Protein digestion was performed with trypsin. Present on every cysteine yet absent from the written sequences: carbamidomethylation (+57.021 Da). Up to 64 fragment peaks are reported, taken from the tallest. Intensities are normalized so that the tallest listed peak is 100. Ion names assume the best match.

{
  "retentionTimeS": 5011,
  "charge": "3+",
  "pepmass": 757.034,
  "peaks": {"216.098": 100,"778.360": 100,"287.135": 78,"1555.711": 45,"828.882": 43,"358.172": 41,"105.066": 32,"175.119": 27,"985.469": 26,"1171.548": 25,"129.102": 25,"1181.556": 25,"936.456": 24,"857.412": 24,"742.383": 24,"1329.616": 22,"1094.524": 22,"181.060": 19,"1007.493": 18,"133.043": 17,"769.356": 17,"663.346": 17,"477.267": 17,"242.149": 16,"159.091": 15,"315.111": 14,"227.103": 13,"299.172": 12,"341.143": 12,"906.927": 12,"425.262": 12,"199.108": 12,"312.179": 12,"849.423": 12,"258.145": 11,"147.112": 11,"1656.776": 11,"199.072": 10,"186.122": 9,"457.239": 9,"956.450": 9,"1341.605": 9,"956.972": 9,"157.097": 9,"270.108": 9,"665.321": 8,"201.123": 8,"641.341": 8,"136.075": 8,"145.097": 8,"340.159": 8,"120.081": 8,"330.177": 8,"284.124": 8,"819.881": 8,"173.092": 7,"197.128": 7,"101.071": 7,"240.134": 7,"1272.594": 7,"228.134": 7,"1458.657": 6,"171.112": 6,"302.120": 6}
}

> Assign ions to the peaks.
[(175.119, "y1"), (312.179, "y2"), (425.262, "y3"), (641.341, "y5"), (742.383, "y6"), (857.412, "y7"), (985.469, "y8"), (1171.548, "y9"), (1272.594, "y10"), (1329.616, "y11"), (1458.657, "y12"), (1555.711, "y13"), (778.360, "y13^2"), (828.882, "y14^2"), (906.927, "y16^2"), (216.098, "b2"), (287.135, "b3"), (358.172, "b4"), (457.239, "b5"), (769.356, "y13-H2O^2"), (819.881, "y14-H2O^2"), (199.072, "b2-NH3"), (270.108, "b3-NH3"), (340.159, "b4-H2O"), (341.143, "b4-NH3"), (330.177, "a4"), (129.102, "internal VG-CO"), (157.097, "internal VG"), (171.112, "internal AV"), (199.108, "internal TP"), (201.123, "internal VT"), (227.103, "internal PE"), (228.134, "internal AVG"), (240.134, "internal GVT-H2O"), (242.149, "internal AAV"), (258.145, "internal GVT"), (284.124, "internal PEG"), (299.172, "internal AAVG"), (101.071, "Imm-Q"), (159.091, "Imm-W")]

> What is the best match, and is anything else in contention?
1. SQAAVGVTPEGTWQDTSELHR [near certain, 99%]